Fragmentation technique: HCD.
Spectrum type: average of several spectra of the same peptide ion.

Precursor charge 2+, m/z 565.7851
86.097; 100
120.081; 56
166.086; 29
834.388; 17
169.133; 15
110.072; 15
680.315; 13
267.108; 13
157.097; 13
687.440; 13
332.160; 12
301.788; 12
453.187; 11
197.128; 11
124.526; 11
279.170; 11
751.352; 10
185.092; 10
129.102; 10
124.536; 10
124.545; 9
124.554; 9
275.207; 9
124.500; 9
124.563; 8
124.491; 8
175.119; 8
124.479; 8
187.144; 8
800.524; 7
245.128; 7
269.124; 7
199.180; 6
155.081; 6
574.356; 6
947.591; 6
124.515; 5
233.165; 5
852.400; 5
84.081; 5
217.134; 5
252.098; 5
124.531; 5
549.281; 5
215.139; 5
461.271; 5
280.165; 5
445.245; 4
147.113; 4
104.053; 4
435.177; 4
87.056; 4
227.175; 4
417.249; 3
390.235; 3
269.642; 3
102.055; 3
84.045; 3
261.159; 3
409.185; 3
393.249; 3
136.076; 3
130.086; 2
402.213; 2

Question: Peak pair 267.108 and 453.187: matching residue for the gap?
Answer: Between the peaks lies a gap of 186.079, matching tryptophan (W), for which the residue mass is 186.079.

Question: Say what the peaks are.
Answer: 84.05 (imm. E-18), 86.10 (imm. L/I), 87.06 (imm. N), 102.06 (imm. E), 110.07 (imm. H), 120.08 (imm. F), 166.09 (y1), 187.14 (internal TL-28), 197.13 (internal TL-18), 215.14 (internal TL), 261.16 (y2-18), 267.11 (b2), 279.17 (y2), 435.18 (b3-18), 453.19 (b3), 680.32 (b5), 751.35 (b6), 834.39 (b7-18), 852.40 (b7)

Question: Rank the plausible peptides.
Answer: HEWLNATLF (0.99)

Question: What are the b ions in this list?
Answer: b2, b3, b5, b6 and b7.